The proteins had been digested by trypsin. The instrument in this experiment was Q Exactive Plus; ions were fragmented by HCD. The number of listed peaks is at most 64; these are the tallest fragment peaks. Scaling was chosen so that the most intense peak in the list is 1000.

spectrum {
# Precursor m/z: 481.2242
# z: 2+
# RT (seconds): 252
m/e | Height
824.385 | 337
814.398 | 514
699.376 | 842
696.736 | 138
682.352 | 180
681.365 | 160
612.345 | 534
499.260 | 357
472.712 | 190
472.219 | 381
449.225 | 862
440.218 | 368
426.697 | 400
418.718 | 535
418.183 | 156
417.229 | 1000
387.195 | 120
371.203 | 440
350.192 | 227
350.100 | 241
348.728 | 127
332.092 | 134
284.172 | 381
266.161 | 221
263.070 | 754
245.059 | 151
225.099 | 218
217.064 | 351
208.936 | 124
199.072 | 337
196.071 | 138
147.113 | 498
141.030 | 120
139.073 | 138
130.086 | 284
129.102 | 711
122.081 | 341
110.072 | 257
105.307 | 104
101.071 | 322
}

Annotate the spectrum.
imm(Q) at 101.071, imm(H) at 110.072, y1-H2O at 129.102, y1-NH3 at 130.086, y1 at 147.113, b2-CH4SO at 199.072, int SH at 225.099, b2-H2O at 245.059, b2 at 263.070, y2-H2O at 266.161, y2 at 284.172, b3-H2O at 332.092, b3 at 350.100, y6(2+) at 350.192, y3 at 371.203, precursor-CH4SO(2+) at 449.225, precursor-H2O(2+) at 472.219, precursor-NH3(2+) at 472.712, y4 at 499.260, y5 at 612.345, y6-H2O at 681.365, y6-NH3 at 682.352, y6 at 699.376, y7 at 814.398

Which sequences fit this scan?
M[+15.9949]DSLQSHK 0.99